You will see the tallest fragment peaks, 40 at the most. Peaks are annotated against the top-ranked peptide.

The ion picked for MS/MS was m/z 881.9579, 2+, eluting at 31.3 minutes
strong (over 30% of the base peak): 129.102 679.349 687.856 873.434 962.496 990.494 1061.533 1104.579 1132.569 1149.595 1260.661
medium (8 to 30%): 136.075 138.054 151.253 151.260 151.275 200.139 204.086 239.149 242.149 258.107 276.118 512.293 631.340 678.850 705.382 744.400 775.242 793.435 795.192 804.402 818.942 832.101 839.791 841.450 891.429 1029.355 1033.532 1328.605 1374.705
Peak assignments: 276.118 y2 | 631.340 y5 | 512.293 b4 | 804.402 b6 | 891.429 b7 | 990.494 b8 | 1061.533 b9 | 1132.569 b10 | 1260.661 b11 | 1374.705 b12 | 687.856 b12^2+ | 744.400 b13^2+ | 258.107 y2-H2O | 239.149 b2-NH3 | 678.850 b12-H2O^2+ | 679.349 b12-NH3^2+ | 962.496 a8 | 1033.532 a9 | 1104.579 a10 | 873.434 precursor-NH3^2+ | 200.139 internal-AK | 242.149 internal-LQ | 136.075 Imm-Y
Ranked matches:
1. VRQQYESVAAKNLQE: very high, 99%
Modified residues: none; Calculated mass: 1761.9010 Da; Explained intensity: 66%; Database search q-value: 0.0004

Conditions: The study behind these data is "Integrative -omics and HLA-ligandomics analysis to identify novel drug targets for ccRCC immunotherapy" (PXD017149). The specimen is from Homo sapiens. HLA ligandomics of clear cell renal cell carcinoma tumors, paired non-tumor kidney tissue and benign tissues was used to find tumor-exclusive HLA-presented peptides. These were intersected with ccRCC-enriched pathway genes from transcriptomics to propose immunotherapy targets. Conditions of this sample: material: tumor tissue; clinical group: clear cell renal cell carcinoma; extract: HLA class II peptides (Tü39 and L243 immunoprecipitation). No protease digestion was performed before the peptides were measured. These are HCD spectra acquired on LTQ Orbitrap.